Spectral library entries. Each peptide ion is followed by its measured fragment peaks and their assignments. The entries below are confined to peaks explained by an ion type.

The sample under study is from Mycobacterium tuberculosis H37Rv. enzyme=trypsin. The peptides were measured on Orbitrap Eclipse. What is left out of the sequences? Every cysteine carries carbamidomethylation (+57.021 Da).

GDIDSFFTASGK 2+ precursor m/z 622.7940
120.081 484 F immonium
129.102 277 y_1-H2O
147.113 165 y_1
204.136 163 y_2
291.167 471 y_3
362.204 318 y_4
463.253 430 y_5
610.324 671 y_6
757.397 456 y_7
844.421 740 y_8
941.435 205 y_9-H2O
959.450 999 y_9
Assignment confidence: near certain, 99%

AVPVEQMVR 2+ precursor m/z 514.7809
143.118 249 a_2
158.092 47 y_1-NH3
171.112 69 b_2
175.118 183 y_1
326.171 45 internal-PVE
405.227 49 y_3
429.730 999 y_7++
533.289 183 y_4
662.332 870 y_5
761.402 403 y_6
858.455 611 y_7
Assignment confidence: near certain, 99%

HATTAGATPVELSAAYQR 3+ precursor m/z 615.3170
110.071 87 H immonium
136.076 90 Y immonium
169.134 339 internal-PV-CO
175.119 295 y_1
197.129 198 internal-PV
209.103 171 b_2
303.178 89 y_2
326.172 374 internal-PVE
347.170 199 b_8-H2O++
395.698 228 b_9-H2O++
439.253 61 internal-PVEL
449.215 55 y_3-NH3
454.236 79 b_10++
466.243 215 y_3
482.239 83 b_5
509.753 65 b_11-H2O++
521.250 77 b_6-H2O
537.281 338 y_4
539.261 210 b_6
567.307 71 y_10++
582.297 104 a_7
592.290 50 b_7-H2O
608.317 418 y_5
610.297 361 b_7
693.334 472 b_8-H2O
695.349 999 y_6
711.345 618 b_8
790.391 127 b_9-H2O
791.404 63 y_7-NH3
808.432 571 y_7
907.464 98 b_10
919.467 82 y_8-H2O
937.476 698 y_8
1018.533 67 y_9-H2O
1133.601 324 y_10
Assignment confidence: near certain, 99%

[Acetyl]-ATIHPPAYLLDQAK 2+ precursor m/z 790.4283
110.071 372 H immonium
129.102 91 y_1-H2O
136.076 419 Y immonium
215.103 66 b_2
218.149 77 y_2
310.176 99 b_3-H2O
328.189 85 b_3
329.183 76 y_3-NH3
437.252 90 a_4
461.235 77 y_4
465.246 315 b_4
558.311 188 y_10++
626.837 149 y_11++
893.452 94 b_8
1006.536 89 b_9
1018.556 204 y_9
1097.593 55 y_10-H2O
1115.610 999 y_10
1234.646 101 b_11
1252.667 105 y_11
Assignment confidence: near certain, 99%